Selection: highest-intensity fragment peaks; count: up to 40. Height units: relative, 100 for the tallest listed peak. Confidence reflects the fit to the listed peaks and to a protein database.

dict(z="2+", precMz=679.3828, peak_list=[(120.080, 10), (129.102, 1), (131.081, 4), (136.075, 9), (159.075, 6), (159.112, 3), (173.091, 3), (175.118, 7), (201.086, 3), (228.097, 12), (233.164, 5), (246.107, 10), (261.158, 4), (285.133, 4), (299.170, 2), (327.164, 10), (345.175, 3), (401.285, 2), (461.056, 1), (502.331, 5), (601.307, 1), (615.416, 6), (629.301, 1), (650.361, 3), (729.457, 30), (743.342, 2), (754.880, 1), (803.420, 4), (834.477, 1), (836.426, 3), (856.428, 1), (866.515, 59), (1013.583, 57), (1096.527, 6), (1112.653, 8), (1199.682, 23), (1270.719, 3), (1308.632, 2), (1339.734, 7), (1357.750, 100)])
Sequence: SASVFHNLTLLR
Chance of being right: 0.99
PTMs: none
Precursor mass error: -0.2 ppm
Intensity explained: 86%
Cleavages seen: 10 of 11
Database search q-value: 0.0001
Observed mass: 1356.751 Da
Peak identities:
1357.750  prec
866.515  y7
1013.583  y8
729.457  y6
1199.682  y10
228.097  b3-H2O
246.107  b3
120.080  imm. F
327.164  b4-H2O
1112.653  y9
175.118  y1
615.416  y5
159.075  b2
502.331  y4
131.081  a2
285.133  int(FH)
345.175  b4
1270.719  y11
401.285  y3
743.342  b7
629.301  b6
601.307  a6
856.428  b8

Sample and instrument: The biological material was derived from Arabidopsis thaliana. Sample conditions: strain: Col-0; extract: anti-YFP co-immunoprecipitate. Protease for the digest: trypsin. The mass spectrometer was Q Exactive. Peaks come from MaxQuant's processed lists, in which most multiply charged fragments are given as 1+.